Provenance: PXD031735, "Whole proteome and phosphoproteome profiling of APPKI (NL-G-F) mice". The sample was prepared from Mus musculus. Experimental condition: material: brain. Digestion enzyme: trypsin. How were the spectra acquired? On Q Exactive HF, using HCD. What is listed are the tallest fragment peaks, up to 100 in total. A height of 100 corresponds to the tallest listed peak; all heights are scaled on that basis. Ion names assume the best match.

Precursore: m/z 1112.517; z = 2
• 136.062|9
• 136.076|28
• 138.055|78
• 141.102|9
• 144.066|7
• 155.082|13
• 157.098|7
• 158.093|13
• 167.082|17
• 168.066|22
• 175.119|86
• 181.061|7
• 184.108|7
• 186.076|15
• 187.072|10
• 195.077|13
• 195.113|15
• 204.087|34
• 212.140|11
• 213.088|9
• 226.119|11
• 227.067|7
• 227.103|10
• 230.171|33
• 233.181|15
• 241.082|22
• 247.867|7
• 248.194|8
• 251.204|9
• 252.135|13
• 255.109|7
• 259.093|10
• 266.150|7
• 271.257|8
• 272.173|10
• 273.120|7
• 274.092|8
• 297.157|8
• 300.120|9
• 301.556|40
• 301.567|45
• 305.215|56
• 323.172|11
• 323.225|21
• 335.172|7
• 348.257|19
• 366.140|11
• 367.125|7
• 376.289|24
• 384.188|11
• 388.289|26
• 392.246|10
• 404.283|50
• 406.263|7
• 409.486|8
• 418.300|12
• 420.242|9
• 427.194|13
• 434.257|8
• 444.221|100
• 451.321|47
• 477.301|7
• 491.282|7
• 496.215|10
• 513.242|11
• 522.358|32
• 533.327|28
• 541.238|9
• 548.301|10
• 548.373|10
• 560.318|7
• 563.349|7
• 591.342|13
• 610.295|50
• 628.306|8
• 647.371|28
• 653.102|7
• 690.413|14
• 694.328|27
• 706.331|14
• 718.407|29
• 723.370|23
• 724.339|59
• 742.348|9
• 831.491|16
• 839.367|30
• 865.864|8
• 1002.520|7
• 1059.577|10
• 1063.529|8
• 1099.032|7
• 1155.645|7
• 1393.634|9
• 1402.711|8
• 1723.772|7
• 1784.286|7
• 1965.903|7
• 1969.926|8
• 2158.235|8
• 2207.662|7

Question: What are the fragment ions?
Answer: 175.12 is y1 +R, 444.22 is y4 +PGD, 404.28 is b1 +[+304.2071]-V, 533.33 is b2 +E, 647.37 is b3 +N, 718.41 is b4 +A, 831.49 is b5 +L, 1059.58 is b7 +NN, 1402.71 is b10 +LDD, 158.09 is y1-NH3, 273.12 is y2-NH3, 427.19 is y4-NH3, 513.24 is y5-H3PO4, 610.30 is y6-H3PO4, 724.34 is y7-H3PO4, 839.37 is y8-H3PO4, 1155.65 is b8-NH3, 376.29 is a1, 690.41 is a4, 1063.53 is parent-H3PO4^2+, 305.22 is whole tag

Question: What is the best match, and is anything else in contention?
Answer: [+304.2071]-VENALNNLDDNPS[+79.9663]PGDR
Probability correct: 0.99

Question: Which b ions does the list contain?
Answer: b1, b2, b3, b4, b5, b7 and b10.

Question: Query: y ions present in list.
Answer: y1 and y4.

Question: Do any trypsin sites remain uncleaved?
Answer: The peptide contains none.